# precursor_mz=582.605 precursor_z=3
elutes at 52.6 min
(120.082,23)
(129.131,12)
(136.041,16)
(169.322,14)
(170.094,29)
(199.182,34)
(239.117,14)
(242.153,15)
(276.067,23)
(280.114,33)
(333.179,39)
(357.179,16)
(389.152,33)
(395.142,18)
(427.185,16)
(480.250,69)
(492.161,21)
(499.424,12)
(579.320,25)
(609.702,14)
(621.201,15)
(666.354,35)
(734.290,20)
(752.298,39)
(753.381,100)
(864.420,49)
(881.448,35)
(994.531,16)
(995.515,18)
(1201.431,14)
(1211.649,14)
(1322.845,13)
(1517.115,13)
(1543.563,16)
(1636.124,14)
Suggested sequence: IDC(cam)FSEIQSSVFGEK 0.99
PTMs: carbamidomethylation on C3
Theoretical neutral mass: 1744.7978 Da
Matched intensity: 61%
Cleavages seen: 8 of 14
Taxon: Trichoplusia ni
Matched peaks: imm F (120.082), internal-IQ (242.153), internal-DC(cam) (276.067), y3 (333.179), b3 (389.152), internal-C(cam)FS (395.142), y4 (480.250), y5 (579.320), y6 (666.354), b6-H2O (734.290), b6 (752.298), y7 (753.381), y8-NH3 (864.420), y8 (881.448), y9 (994.531)

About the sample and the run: Source species: Trichoplusia ni. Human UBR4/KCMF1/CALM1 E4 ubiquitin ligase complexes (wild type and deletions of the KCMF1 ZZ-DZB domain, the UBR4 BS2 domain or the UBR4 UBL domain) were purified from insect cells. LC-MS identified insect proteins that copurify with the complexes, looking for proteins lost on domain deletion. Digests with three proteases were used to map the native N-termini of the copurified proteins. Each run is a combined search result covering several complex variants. Recorded for this sample: strain: High Five cells; material: purified recombinant human UBR4/KCMF1/CALM1 complex with copurified insect proteins; extract: HisTrap affinity and size-exclusion purification. The proteins had been digested by trypsin. Fragment spectra were generated by HCD and measured on Orbitrap Exploris 480.